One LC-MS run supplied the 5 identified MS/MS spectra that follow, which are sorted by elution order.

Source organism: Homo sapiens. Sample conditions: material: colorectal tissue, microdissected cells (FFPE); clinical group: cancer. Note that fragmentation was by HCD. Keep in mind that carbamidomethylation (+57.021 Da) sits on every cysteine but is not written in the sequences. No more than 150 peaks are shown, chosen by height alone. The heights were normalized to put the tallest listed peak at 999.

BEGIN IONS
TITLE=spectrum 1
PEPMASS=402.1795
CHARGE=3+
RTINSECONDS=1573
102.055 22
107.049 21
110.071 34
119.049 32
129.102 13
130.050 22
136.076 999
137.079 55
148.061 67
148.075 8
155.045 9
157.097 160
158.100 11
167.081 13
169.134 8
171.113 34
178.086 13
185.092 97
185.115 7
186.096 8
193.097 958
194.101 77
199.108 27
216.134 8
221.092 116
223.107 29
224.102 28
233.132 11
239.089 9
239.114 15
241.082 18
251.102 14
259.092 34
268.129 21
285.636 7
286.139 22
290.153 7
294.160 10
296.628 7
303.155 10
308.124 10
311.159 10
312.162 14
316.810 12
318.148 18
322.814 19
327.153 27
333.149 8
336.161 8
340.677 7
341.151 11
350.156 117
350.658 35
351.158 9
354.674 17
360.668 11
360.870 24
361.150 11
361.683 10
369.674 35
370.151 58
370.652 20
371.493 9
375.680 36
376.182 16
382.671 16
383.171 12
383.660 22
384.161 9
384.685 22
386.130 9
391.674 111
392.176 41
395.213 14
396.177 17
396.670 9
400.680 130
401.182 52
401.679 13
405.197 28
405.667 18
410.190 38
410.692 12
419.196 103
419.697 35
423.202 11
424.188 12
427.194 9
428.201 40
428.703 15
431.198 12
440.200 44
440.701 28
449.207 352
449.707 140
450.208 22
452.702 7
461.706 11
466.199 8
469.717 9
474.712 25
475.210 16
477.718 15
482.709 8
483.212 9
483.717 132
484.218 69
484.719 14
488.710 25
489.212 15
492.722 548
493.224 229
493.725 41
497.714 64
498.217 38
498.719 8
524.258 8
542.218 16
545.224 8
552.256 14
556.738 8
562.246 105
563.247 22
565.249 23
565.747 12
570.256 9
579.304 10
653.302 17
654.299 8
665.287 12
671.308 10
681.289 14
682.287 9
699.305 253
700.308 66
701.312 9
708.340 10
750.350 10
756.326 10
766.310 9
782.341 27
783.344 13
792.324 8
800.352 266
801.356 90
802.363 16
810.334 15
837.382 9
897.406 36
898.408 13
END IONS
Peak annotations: immonium E (102.055), immonium H (110.071), y1-H2O (130.050), immonium Y (136.076), immonium Y iso1 (137.079), y1 (148.061), SP-CO internal (157.097), SP-CO internal iso1 (158.100), SP-H2O internal (167.081), PT-CO internal (171.113), SP internal (185.092), SP internal iso1 (186.096), a2 (193.097), a2 iso1 (194.101), PT internal (199.108), b2 (221.092), YS-CO internal (223.107), TH internal (239.114), YS internal (251.102), y2-H2O (259.092), SPT-H2O internal (268.129), SPT internal (286.139), b3 (308.124), y5-H2O++ (341.151), y5++ (350.156), y5++ iso1 (350.658), y5++ iso2 (351.158), y9+++ (383.171), y6-H2O++ (391.674), y6-H2O++ iso1 (392.176), THR internal (395.213), parent-H2O+++ (396.177), y7-H2O++ (440.200), y7-H2O++ iso1 (440.701), y7++ (449.207), y7++ iso1 (449.707), y7++ iso2 (450.208), y8-H2O++ (483.717), y8-H2O++ iso1 (484.218), y8-H2O++ iso2 (484.719), y8++ (492.722), y8++ iso1 (493.224), y8++ iso2 (493.725), THRE internal (524.258), y4-NH3 (545.224), HREE internal (552.256), y4 (562.246), y4 iso1 (563.247), y9-H2O++ (565.249), y9-H2O++ iso1 (565.747), y5-H2O (681.289), y5-H2O iso1 (682.287), y5 (699.305), y5 iso1 (700.308), y5 iso2 (701.312), PTHREE internal (750.350), y6-H2O (782.341), y6-H2O iso1 (783.344), y6 (800.352), y6 iso1 (801.356), y6 iso2 (802.363), y7 (897.406), y7 iso1 (898.408)
Match: GYSPTHREEE
Assignment confidence: 99%
Molecular formula: C50H73N15O20; Theoretical neutral mass: 1203.5156 Da; Matched intensity: 78%; Residues the ladder does not order: R7-E9

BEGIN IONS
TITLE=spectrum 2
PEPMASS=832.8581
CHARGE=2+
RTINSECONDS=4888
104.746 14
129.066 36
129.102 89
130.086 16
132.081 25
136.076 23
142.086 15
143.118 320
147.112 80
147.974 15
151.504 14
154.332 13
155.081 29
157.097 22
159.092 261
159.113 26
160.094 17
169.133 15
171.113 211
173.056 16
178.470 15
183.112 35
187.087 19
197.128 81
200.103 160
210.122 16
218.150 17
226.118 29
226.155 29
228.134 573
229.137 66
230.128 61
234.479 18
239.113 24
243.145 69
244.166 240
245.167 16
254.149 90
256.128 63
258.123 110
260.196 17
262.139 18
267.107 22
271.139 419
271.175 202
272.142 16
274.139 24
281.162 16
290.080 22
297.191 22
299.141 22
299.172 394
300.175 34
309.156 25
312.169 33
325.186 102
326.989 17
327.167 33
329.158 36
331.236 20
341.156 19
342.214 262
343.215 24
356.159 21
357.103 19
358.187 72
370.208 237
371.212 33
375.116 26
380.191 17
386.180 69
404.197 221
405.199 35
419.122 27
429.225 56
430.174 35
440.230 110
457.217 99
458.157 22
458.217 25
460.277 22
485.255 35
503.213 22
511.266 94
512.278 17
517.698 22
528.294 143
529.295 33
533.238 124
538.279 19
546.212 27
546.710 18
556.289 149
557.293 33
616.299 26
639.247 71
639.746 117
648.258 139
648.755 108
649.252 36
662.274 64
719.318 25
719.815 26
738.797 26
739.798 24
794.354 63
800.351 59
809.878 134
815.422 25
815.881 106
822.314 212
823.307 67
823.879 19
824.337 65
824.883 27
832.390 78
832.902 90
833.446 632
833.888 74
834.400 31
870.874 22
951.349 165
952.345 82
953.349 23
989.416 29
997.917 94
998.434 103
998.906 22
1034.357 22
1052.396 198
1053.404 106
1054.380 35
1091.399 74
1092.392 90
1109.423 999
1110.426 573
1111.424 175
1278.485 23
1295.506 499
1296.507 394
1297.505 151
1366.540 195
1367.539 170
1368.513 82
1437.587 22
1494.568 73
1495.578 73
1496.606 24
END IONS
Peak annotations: GA internal (129.066), y1-H2O (129.102), y1-NH3 (130.086), a2 (143.118), y1 (147.112), VG internal (157.097), immonium W (159.092), immonium W iso1 (160.094), b2 (171.113), GAA internal (200.103), b3-H2O (210.122), y2-H2O (226.155), b3 (228.134), b3 iso1 (229.137), AW-CO internal (230.128), y2 (244.166), y2 iso1 (245.167), AW internal (258.123), a4 (271.175), b4-H2O (281.162), EC internal (290.080), b4 (299.172), b4 iso1 (300.175), AAW internal (329.158), a5 (342.214), a5 iso1 (343.215), b5 (370.208), b5 iso1 (371.212), GAAW internal (386.180), y3 (404.197), y3 iso1 (405.199), ECE internal (419.122), y8-H2O++ (517.698), a6 (528.294), a6 iso1 (529.295), y4 (533.238), b6-H2O (538.279), y9-H2O++ (546.212), y9-H2O++ iso1 (546.710), b6 (556.289), b6 iso1 (557.293), y10-H2O++ (639.247), y10-NH3++ (639.746), y10++ (648.258), y10++ iso1 (648.755), y10++ iso2 (649.252), y5 (662.274), y13-H2O++ (738.797), y6 (822.314), parent-NH3++ (824.337), y7 (951.349), y7 iso1 (952.345), y7 iso2 (953.349), y8 (1052.396), y8 iso1 (1053.404), y9-NH3 (1092.392), y9 (1109.423), y9 iso1 (1110.426), y9 iso2 (1111.424), y10-NH3 (1278.485), y10 (1295.506), y10 iso1 (1296.507), y10 iso2 (1297.505), y11 (1366.540), y11 iso1 (1367.539), y12 (1437.587)
Match: AVGAAWGTECEECPK
Assignment confidence: 99%
Molecular formula: C69H105N19O25S2; Theoretical neutral mass: 1663.6970 Da; Matched intensity: 68%; Residues the ladder does not order: A1-V2

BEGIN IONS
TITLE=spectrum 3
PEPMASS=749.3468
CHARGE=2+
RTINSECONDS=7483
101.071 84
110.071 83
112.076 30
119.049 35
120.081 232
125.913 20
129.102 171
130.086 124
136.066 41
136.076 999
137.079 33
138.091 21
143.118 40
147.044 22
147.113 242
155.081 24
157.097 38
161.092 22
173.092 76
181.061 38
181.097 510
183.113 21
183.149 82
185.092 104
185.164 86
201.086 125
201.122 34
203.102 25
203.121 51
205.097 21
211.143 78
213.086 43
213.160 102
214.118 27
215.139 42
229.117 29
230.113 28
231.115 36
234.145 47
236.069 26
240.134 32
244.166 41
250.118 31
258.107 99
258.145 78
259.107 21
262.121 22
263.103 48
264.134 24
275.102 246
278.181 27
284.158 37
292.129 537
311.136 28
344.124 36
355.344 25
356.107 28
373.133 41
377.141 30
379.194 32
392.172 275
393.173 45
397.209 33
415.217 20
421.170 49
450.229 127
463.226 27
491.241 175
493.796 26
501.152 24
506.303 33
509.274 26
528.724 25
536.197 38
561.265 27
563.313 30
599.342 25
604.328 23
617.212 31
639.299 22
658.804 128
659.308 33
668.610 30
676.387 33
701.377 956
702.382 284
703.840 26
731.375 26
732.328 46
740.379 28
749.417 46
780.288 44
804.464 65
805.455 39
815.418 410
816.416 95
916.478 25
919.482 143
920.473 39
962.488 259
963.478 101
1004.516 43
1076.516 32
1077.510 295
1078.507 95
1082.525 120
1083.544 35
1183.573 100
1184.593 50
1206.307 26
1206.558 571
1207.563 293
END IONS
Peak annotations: immonium Q (101.071), immonium F (120.081), immonium Y (136.076), immonium Y iso1 (137.079), PL-CO internal (183.149), LV-CO internal (185.164), PL internal (211.143), LV internal (213.160), QE-CO internal (230.113), y2 (236.069), QE internal (258.107), QE internal iso1 (259.107), FN internal (262.121), DF internal (263.103), a2 (264.134), b2-NH3 (275.102), b2 (292.129), QED internal (373.133), y3 (392.172), y3 iso1 (393.173), b3 (421.170), y4 (491.241), b4 (536.197), y5 (604.328), y11-H2O++ (658.804), y11-H2O++ iso1 (659.308), y6 (701.377), y6 iso1 (702.382), b6-NH3 (780.288), y7 (815.418), y7 iso1 (816.416), y8 (962.488), y9 (1077.510), y9 iso1 (1078.507), y10 (1206.558), y10 iso1 (1207.563)
Match: YQEDFNPLVRGC
Assignment confidence: 99%
Molecular formula: C65H96N18O21S; Theoretical neutral mass: 1496.6718 Da; Matched intensity: 63%; Residues the ladder does not order: Y1-Q2, G11-C12

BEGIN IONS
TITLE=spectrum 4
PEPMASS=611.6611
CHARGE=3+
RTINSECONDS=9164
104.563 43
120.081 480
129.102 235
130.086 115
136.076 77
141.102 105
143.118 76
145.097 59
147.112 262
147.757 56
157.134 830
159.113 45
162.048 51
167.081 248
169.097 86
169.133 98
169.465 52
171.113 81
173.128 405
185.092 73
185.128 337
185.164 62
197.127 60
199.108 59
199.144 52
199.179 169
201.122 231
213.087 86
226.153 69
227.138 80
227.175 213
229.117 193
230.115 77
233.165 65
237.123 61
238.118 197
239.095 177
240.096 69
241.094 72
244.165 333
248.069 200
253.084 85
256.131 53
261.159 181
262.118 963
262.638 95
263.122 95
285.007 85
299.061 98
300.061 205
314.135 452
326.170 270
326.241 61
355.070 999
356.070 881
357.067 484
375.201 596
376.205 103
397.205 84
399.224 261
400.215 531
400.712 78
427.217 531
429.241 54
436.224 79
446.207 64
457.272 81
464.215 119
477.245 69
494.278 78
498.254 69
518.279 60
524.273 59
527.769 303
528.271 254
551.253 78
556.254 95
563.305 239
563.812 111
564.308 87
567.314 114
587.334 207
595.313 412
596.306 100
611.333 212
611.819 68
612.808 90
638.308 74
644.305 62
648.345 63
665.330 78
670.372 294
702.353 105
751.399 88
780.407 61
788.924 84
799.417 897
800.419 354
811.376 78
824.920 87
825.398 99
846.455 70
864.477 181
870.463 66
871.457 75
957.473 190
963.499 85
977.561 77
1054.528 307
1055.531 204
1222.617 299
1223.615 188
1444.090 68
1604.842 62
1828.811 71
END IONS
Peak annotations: y1-H2O (129.102), y1-NH3 (130.086), y1 (147.112), a2 (157.134), b2 (185.128), y2-H2O (226.153), y2-NH3 (227.138), y4-NH3++ (229.117), y2 (244.165), PTD internal (314.135), DLP internal (326.170), DLPA internal (397.205), y7++ (400.215), y8-NH3++ (427.217), b5 (498.254), PTDLP internal (524.273), y10++ (527.769), y10++ iso1 (528.271), PDLTE internal (556.254), y5 (587.334), y6 (702.353), y7 (799.417), y7 iso1 (800.419), y16++ (824.920), y8 (870.463), y9 (957.473), b10 (963.499), y10 (1054.528), y10 iso1 (1055.531), y12 (1222.617), y12 iso1 (1223.615)
Match: ALPTDLPAPSAPDLTEPK
Assignment confidence: 99%
Molecular formula: C82H133N19O28; Theoretical neutral mass: 1831.9567 Da; Matched intensity: 39%; Residues the ladder does not order: A1-L2, P3-D5, P7-A8, L14-E16

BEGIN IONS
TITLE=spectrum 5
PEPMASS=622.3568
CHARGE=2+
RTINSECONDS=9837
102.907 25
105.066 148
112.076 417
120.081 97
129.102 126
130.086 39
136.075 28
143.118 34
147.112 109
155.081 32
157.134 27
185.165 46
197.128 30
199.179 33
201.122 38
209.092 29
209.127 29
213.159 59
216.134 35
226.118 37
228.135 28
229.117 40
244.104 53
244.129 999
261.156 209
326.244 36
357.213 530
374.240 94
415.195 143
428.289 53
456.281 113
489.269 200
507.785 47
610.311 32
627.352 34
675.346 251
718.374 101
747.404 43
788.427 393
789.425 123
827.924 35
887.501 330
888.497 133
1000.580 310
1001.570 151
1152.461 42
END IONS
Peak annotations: y1-H2O (129.102), y1-NH3 (130.086), y1 (147.112), LV-CO internal (185.165), DI-CO internal (201.122), LV internal (213.159), a2 (216.134), b2-H2O (226.118), IN internal (228.135), DI internal (229.117), b2 (244.129), y2 (261.156), ILV internal (326.244), b3 (357.213), y3 (374.240), LWD internal (415.195), a4 (428.289), b4 (456.281), y4 (489.269), y5 (675.346), y6 (788.427), y6 iso1 (789.425), y7 (887.501), y7 iso1 (888.497), y8 (1000.580)
Match: (+43.01)-SILVLWDINK
Assignment confidence: 99%
Molecular formula: C58H94N14O16; Theoretical neutral mass: 1242.6972 Da; Matched intensity: 75%; Residues the ladder does not order: S1-I2